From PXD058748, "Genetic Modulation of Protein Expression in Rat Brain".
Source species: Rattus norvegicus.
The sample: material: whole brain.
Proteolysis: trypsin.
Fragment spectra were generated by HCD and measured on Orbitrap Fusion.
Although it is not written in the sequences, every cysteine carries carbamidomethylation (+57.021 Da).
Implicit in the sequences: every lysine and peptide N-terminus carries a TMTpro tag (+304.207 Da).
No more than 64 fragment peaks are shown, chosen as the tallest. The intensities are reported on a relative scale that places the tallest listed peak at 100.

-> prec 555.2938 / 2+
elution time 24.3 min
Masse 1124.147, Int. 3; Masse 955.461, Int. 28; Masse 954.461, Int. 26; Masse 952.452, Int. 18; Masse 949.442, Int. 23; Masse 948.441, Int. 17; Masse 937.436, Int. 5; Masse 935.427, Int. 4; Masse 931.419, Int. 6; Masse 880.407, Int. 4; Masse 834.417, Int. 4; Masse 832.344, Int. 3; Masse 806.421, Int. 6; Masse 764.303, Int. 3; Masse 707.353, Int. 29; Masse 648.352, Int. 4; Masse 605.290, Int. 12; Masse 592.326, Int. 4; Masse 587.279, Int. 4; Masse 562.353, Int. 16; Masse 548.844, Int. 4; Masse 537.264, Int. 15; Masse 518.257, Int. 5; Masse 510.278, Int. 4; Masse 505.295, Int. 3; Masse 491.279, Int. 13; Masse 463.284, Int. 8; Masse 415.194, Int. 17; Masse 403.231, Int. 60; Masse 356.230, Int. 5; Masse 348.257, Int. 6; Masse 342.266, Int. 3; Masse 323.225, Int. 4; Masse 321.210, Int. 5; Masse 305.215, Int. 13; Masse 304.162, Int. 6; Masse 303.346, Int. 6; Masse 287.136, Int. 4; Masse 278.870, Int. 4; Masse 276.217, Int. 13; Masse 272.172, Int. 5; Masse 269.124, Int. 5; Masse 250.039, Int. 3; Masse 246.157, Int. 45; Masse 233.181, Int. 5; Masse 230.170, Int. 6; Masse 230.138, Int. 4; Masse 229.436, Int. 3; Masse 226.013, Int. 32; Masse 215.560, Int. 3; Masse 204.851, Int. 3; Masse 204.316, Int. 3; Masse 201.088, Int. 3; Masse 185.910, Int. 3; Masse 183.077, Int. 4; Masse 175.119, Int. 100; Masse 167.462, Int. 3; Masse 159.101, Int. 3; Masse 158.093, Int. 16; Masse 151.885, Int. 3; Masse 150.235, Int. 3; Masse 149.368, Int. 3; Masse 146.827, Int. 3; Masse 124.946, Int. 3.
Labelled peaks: y1 = 175.12, y2 = 304.16, y3 = 403.23, y4 = 518.26, y5 = 605.29, b2 = 505.30, b3 = 592.33, b4 = 707.35, b5 = 806.42, y1-NH3 = 158.09, y2-NH3 = 287.14, y5-H2O = 587.28, a1 = 348.26, cleaved tag = 305.22
Proposed sequence: AESDVER - 0.95
PTMs: only the fixed ones
Elemental formula: C39[13C]7H77N11[15N]2O18
Intensity explained: 39%
Bond coverage: 5 of 6
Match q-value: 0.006
Source protein: Arf-GAP with Rho-GAP domain, ANK repeat and PH domain-containing protein 1 (Arap1, A0A8I6AQA1)
Residues: 404-410
Organism: Rattus norvegicus
Residues whose order the peaks leave open: A1-E2